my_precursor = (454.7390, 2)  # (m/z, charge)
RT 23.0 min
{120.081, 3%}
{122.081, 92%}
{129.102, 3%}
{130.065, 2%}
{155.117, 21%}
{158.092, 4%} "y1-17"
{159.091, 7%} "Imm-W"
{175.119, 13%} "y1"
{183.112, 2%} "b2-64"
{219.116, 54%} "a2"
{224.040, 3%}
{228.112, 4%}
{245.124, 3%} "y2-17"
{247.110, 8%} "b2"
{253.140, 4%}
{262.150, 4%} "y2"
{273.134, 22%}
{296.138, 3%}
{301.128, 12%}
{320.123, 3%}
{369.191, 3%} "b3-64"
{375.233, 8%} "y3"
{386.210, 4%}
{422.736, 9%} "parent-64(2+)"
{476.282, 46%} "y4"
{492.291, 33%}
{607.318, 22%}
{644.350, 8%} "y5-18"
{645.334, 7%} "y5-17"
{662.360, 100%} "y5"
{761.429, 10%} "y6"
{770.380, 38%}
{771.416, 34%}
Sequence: M[Oxidation]VWTISR
Confidence: high, 90%
Modifications: oxidation on M1
Formula: C40H65N11O11S
Theoretical neutral mass: 907.4586 Da
Cleavages seen: 6 of 6
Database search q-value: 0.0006
Observed mass: 907.463 Da
Stretches of unproven order: none

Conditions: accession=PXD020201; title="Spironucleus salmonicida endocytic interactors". Origin (species): Spironucleus salmonicida. The study looks at the endocytic system of Giardia lamblia and related metamonads, including clathrin heavy chain (CHC) and light chain across lineages. For Spironucleus salmonicida, HA-tagged CHC interactors were identified by native (non-cross-linked) co-immunoprecipitation, with co-IPs from non-transgenic wild-type parasites as controls. Sample details: extract: native anti-HA co-immunoprecipitation eluate. Digest: trypsin. The spectra were recorded on Orbitrap Fusion Lumos.